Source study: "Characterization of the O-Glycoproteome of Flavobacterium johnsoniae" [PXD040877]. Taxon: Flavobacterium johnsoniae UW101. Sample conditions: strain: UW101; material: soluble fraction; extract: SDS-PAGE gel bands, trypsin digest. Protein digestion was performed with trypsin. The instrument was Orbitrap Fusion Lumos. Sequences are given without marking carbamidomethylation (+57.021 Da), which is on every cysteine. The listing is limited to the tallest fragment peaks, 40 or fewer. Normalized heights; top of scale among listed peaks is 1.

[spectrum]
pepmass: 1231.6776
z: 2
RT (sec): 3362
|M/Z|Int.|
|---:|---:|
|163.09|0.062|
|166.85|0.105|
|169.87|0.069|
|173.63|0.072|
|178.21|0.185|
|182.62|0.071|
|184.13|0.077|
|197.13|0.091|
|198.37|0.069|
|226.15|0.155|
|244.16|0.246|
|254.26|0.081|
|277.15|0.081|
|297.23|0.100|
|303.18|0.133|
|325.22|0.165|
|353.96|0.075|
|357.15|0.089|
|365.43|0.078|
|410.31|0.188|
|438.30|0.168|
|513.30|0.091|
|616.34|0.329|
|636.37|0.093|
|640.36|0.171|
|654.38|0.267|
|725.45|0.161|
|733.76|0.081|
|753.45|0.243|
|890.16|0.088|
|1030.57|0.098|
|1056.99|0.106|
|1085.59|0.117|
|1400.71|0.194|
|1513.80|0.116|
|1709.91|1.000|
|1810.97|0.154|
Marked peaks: 303.18 (y2); 616.34 (y5); 1085.59 (y9); 1400.71 (y11); 1513.80 (y12); 1709.91 (y14); 226.15 (b2); 325.22 (b3); 438.30 (b4); 654.38 (b6); 753.45 (b7); 636.37 (b6-H2O); 297.23 (a3); 410.31 (a4); 725.45 (a7); 197.13 (internal VP)
Shortlist:
#1 (+26.02)-KAVISEVPVIWEILQDAIEQR | 65%
#2 none of these | 35%
Neutral mass: 2461.341 Da